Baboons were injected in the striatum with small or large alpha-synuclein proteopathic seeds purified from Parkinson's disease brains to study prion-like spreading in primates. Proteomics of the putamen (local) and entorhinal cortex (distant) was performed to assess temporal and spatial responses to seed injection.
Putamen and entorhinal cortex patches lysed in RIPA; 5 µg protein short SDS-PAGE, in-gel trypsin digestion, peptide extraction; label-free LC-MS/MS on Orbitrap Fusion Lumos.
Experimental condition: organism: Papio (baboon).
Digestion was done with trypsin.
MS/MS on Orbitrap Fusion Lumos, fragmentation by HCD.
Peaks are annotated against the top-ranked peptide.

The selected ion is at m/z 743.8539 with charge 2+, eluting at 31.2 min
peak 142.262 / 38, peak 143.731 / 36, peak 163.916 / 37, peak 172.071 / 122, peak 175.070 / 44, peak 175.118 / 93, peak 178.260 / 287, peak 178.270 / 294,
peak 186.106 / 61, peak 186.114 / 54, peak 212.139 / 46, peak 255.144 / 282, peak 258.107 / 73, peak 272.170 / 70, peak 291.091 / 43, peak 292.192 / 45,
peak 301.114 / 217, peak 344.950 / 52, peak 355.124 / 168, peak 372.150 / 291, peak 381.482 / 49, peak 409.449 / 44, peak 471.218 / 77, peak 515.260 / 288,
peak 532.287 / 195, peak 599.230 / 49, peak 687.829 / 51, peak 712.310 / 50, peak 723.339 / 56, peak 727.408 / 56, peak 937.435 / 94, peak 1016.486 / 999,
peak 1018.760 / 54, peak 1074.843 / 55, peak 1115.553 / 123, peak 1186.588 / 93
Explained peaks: b2 = 172.07, int EQ = 258.11, b3 = 301.11, b4-NH3 = 355.12, b4 = 372.15, b5 = 471.22, int PEDEQ = 599.23, int PEDEQI = 712.31, y9 = 1016.49, y10 = 1115.55, y11 = 1186.59
Suggested sequence: NGEAVPEDEQISAK
Match probability: 90%
Modified residues: none
Chemical formula: C61H99N17O26
Theoretical neutral mass: 1485.6947 Da
Matched intensity: 48%
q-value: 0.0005
Source protein: Kinesin-like protein (KIF5C, A0A096NSN1)
Protein positions: 392-405